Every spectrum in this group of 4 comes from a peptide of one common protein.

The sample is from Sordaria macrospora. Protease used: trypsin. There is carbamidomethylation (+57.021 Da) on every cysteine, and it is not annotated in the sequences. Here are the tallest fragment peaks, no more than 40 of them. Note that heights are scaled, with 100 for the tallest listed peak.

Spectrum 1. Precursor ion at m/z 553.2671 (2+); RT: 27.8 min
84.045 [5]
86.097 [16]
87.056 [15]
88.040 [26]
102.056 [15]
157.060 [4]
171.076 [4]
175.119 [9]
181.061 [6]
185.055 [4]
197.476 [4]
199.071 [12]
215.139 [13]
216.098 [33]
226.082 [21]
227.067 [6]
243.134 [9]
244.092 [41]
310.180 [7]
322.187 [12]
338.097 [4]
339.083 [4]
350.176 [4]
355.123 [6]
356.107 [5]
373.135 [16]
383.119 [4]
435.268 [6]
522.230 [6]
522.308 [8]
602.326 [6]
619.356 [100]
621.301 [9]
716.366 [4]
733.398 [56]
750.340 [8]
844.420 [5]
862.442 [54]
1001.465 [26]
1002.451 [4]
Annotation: 175.119 y1 +R, 322.187 y2 +F, 435.268 y3 +I, 522.308 y4 +S, 619.356 y5 +P, 310.180 y5^2, 733.398 y6 +N, 862.442 y7 +E, 244.092 b2 +NE, 373.135 b3 +E, 602.326 y5-17, 716.366 y6-17, 226.082 b2-18, 227.067 b2-17, 355.123 b3-18, 356.107 b3-17, 87.056 a1, 216.098 a2, 84.045 immonium E-18, 86.097 immonium L/I, 102.056 immonium E
Best hit: NEENPSIFR
Confidence in the match: 99%
Close rivals: n/a

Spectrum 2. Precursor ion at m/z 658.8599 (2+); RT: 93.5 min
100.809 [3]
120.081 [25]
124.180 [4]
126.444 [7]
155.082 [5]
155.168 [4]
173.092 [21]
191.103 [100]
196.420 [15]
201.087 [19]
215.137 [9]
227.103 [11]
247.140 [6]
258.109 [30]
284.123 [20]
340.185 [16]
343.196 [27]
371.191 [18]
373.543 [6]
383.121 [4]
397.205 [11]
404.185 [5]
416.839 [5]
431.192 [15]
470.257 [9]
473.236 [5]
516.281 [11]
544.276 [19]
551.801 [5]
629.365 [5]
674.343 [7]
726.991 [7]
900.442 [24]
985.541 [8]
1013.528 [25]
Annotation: 191.103 y2 +TA, 201.087 b2 +AE, 258.109 b3 +G, 371.191 b4 +L, 470.257 b5 +V, 674.343 b7 +FG, 900.442 b9 +PE, 1013.528 b10 +I, 173.092 a2, 343.196 a4, 155.082 int GP, 215.137 int IT, 227.103 int PE, 284.123 int GPE, 340.185 int PEI, 397.205 int GPEI, 431.192 int FGPE, 120.081 immonium F
Best hit: AEGLVFGPEIITA
Confidence in the match: 99%
Close rivals: n/a

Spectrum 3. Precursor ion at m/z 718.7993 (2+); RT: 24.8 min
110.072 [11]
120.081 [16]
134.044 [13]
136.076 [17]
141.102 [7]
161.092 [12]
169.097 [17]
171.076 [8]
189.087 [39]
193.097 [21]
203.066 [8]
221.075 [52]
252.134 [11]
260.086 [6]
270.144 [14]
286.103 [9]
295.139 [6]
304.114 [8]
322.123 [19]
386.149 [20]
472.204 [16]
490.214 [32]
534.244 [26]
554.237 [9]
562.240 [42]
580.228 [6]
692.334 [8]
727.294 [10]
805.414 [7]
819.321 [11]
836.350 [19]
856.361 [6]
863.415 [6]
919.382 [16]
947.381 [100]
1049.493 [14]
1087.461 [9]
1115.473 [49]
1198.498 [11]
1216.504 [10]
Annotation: 134.044 y1 +D, 221.075 y2 +S, 322.123 y3 +T, 490.214 y5 +PA, 562.240 b5, 819.321 b7 +PC, 947.381 b8 +Q, 1115.473 b10 +PA, 1216.504 b11 +T, 203.066 y2-18, 304.114 y3-18, 472.204 y5-18, 1198.498 b11-18, 193.097 a2, 534.244 a5, 919.382 a8, 141.102 int PA-28, 161.092 int TS-28, 169.097 int PA, 171.076 int TS-18, 189.087 int TS, 252.134 int PAT-18, 270.144 int PAT, 386.149 int PCQ, 554.237 int PCQPA, 110.072 immonium H, 120.081 immonium F, 136.076 immonium Y
Best hit: GYFGHPCQPATSD
Confidence in the match: 99%
Close rivals: n/a

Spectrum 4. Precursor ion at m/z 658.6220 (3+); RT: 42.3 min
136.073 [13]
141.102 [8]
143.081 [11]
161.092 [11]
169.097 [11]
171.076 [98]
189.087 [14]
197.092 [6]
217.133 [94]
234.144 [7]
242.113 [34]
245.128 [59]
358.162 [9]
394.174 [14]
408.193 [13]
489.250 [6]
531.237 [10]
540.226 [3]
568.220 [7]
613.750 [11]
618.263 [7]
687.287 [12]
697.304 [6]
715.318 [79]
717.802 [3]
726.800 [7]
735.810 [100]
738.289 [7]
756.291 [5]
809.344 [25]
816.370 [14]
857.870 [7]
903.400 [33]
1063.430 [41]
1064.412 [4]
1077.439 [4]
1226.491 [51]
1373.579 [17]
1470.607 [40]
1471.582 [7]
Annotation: 234.144 y2 +SK, 394.174 y3 +C, 531.237 y4 +H, 618.263 y5 +S, 715.318 y6 +P, 358.162 y6^2, 816.370 y7 +T, 903.400 y8 +S, 1063.430 y9 +C, 1226.491 y10 +Y, 613.750 y10^2, 1373.579 y11 +F, 687.287 y11^2, 1470.607 y12 +P, 735.810 y12^2, 809.344 y13^2 +F, 857.870 y14^2 +P, 189.087 b2 +ST, 697.304 y6-18, 726.800 y12-18^2, 171.076 b2-18, 242.113 b3-18, 161.092 a2, 141.102 int AP-28, 169.097 int AP, 217.133 int PF-28, 245.128 int PF, 408.193 int PFY, 489.250 int PFPF, 568.220 int PFYC, 136.073 immonium Y
Best hit: STAPFPFYCSTPSHCSK
Confidence in the match: 99%
Close rivals: n/a

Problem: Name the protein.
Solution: Extracellular serine-rich protein (SMACR_07157, A0A8S8ZQM1).

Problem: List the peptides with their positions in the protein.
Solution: AEGLVFGPEIITA (33-45), GYFGHPCQPATSD (65-77), NEENPSIFR (92-100), STAPFPFYCSTPSHCSK (105-121).

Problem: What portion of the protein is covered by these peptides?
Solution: 52 of its 324 residues (16%).